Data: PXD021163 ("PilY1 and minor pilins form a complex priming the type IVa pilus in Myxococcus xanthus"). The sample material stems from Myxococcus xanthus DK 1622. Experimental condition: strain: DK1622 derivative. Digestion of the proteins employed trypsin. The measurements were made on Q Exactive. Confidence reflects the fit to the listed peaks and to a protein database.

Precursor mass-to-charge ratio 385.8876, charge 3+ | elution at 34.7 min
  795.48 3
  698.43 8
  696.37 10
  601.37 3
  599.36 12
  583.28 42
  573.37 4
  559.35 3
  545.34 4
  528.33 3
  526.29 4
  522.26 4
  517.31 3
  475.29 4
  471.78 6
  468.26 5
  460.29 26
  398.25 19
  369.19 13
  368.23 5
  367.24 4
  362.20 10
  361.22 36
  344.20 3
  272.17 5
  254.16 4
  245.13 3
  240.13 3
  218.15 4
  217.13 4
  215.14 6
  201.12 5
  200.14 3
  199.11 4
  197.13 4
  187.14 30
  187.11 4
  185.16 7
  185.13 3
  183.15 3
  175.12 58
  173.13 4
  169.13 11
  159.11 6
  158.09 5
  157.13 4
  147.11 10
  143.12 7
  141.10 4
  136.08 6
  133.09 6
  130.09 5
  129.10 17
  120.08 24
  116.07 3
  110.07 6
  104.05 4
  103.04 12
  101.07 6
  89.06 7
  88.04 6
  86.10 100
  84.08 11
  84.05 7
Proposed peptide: RPDVDIVSVR, 99%
Mods: none
Theoretical neutral mass: 1154.6408 Da
Mass error: +0.2 ppm
Source protein: Porphobilinogen deaminase (hemC, Q1D8Z8)
Residues: 139-148
Organism: Myxococcus xanthus
Stretches of unproven order: R1-P2, S8-V9
Peak labels:
L/I immonium: 86.10
D immonium: 88.04
y1-NH3: 158.09
internal VS-CO: 159.11
y1: 175.12
internal VS: 187.11
b2: 254.16
y3-NH3: 344.20
y3: 361.22
b3: 369.19
y4: 460.29
b4: 468.26
y5: 573.37
b5: 583.28
b6: 696.37